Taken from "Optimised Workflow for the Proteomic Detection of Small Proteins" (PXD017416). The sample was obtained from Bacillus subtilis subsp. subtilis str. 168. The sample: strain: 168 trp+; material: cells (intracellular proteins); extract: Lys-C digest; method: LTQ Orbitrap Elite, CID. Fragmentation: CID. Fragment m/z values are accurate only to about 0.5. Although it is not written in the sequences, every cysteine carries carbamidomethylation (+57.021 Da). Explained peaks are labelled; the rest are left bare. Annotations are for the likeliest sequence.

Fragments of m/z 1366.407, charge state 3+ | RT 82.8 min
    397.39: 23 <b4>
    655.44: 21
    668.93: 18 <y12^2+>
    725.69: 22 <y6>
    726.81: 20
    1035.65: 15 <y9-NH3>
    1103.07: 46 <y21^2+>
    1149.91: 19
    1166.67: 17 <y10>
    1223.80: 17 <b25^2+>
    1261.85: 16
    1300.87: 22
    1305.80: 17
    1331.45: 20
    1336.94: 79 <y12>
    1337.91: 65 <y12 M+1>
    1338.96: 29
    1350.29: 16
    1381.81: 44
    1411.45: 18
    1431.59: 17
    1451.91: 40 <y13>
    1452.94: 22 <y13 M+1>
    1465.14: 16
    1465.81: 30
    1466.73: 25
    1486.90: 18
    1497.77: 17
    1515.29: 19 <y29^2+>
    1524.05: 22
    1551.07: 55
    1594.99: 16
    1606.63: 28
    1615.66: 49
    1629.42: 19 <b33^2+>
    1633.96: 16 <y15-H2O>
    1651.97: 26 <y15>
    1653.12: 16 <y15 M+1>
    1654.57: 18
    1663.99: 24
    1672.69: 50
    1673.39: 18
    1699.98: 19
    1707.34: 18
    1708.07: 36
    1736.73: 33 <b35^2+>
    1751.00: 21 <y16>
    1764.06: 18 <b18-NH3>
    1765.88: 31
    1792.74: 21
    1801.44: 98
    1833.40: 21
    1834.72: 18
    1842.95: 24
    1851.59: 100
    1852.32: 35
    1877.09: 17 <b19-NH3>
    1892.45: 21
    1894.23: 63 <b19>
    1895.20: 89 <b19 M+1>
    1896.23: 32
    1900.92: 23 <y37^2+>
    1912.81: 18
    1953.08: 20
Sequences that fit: {"ALIVTADANEAVALSARNIPGVTVVEAN(deam)GINVLDVVNHEK": "80%"}
Precursor neutral mass: 4096.199 Da